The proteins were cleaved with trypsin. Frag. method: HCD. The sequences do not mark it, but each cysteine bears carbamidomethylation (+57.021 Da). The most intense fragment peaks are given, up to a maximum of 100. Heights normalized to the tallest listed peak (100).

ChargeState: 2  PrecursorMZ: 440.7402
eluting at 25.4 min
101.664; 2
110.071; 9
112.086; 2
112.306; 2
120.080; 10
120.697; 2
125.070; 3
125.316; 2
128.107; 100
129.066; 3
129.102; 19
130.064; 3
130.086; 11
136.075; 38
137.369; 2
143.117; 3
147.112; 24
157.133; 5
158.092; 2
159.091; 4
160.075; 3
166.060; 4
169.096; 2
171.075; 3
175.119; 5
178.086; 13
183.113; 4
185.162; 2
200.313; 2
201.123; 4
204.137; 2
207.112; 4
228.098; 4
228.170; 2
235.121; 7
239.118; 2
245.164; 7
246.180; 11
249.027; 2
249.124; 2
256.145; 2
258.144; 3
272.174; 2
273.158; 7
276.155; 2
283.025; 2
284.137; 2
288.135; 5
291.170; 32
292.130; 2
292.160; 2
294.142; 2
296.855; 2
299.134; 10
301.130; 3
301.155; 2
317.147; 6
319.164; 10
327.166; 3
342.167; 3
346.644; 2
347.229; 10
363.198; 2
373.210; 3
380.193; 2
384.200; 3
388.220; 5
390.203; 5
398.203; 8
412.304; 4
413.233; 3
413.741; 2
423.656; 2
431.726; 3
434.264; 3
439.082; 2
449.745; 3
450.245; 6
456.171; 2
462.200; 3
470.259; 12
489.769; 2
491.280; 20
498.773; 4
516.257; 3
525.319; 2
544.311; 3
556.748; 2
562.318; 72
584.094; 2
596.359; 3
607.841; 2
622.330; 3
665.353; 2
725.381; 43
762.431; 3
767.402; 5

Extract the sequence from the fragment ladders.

The 2+ precursor ion, m/z 440.7402, has neutral mass 879.466 Da.

y ions, from the C-terminus, starting at water plus a proton (19.018):
y1 147.112: +128.094 = K
y2 246.180: +99.068 = V
y3 347.229: +101.049 = T
y4 434.264: +87.035 = S
y5 491.280: +57.016 = G
y6 562.318: +71.038 = A
y7 725.381: +163.063 = Y
From the final y ion to the full peptide (MH+): 155.09 = L/I with the terminal +42.01

Reading the b ions from the N-terminus, with a proton (1.007) as the start:
b? 319.164: +318.157 = a gap that this step does not resolve
b? 390.203: +71.039 = A

The matched peptide is (ac)-LYAGSTVK, calculated mass 879.470 Da. Telling L from I takes more than these masses.

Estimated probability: 99%
Ions assigned: a1 (128.107), int(AG) (129.066), y1-H2O (129.102), y1-NH3 (130.086), imm. Y (136.075), y1 (147.112), int(TV-H2O) (183.113), int(TV) (201.123), y2-H2O (228.170), y2 (246.180), a2 (291.170), int(YAG) (292.130), b2-H2O (301.155), int(AGST) (317.147), b2 (319.164), y3 (347.229), y7++ (363.198), b3 (390.203), y4 (434.264), y5 (491.280), y6-H2O (544.311), y6 (562.318), y7 (725.381)